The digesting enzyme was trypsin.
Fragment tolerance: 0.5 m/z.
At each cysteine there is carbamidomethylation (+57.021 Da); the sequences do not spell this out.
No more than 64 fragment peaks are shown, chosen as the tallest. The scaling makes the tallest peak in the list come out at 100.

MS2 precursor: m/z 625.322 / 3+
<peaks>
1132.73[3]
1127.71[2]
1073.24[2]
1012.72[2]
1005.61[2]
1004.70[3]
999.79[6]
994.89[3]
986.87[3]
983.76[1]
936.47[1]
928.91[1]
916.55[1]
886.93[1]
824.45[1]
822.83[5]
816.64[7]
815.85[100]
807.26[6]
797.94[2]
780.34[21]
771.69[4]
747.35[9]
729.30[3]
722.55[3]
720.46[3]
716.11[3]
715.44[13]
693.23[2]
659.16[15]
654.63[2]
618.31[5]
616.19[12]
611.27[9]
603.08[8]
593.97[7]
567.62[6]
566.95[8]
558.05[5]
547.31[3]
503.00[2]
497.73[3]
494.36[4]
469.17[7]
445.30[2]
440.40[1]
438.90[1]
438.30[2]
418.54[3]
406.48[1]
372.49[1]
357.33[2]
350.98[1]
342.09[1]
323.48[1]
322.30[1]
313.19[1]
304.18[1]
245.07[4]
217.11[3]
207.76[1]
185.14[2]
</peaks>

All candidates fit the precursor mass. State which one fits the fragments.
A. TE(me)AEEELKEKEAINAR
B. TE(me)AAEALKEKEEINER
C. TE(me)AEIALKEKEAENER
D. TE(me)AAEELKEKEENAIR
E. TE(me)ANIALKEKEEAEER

Choice C, TE(me)AEIALKEKEAENER. Matches (b and y ions) = 8 for A, 7 for B, 21 for C, 5 for D and 8 for E.

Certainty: 90%
Fragment assignments: 815.85 (y14++), 780.34 (y13++), 659.16 (y11++), 715.44 (y12++), 747.35 (y6), 611.27 (b6-H2O), 566.95 (y9++), 618.31 (y5), 245.07 (b2), 547.31 (y4), 1004.70 (y8), 217.11 (a2), 1132.73 (y9), 503.00 (y8++), 445.30 (b4), 1127.71 (b10), 1005.61 (y8 isotope)